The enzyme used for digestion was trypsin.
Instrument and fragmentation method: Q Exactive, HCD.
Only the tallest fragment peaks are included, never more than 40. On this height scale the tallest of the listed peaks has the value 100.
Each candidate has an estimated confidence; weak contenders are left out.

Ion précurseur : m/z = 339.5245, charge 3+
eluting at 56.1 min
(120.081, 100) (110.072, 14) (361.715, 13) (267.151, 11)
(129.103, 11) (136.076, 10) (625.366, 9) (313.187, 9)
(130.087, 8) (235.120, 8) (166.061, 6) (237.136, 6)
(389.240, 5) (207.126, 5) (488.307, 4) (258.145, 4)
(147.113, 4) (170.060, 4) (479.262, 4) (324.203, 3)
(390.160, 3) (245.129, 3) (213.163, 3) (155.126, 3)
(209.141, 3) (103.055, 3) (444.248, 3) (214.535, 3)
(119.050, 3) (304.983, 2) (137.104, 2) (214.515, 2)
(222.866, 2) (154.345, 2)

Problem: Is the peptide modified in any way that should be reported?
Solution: Modifications to report: none.

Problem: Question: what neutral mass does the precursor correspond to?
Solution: Using (m/z − 1.00728) × 3, the mass is 1015.552 Da.

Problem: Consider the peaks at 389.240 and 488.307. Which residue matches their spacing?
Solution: The step is 99.067; valine (V) has residue mass 99.068 and matches it.

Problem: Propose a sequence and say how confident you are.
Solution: FFPHVLEK
Assignment confidence: secure, 99%

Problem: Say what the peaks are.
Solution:
- 110.072: immonium H
- 120.081: immonium F
- 129.103: y(1)-H2O
- 130.087: y(1)-NH3
- 147.113: y(1)
- 207.126: internal PH-CO
- 209.141: internal HV-CO
- 235.120: internal PH
- 237.136: internal HV
- 245.129: internal FP
- 258.145: y(2)-H2O
- 267.151: a(2)
- 313.187: y(5)²⁺
- 361.715: y(6)²⁺
- 389.240: y(3)
- 479.262: internal HVLE
- 488.307: y(4)
- 625.366: y(5)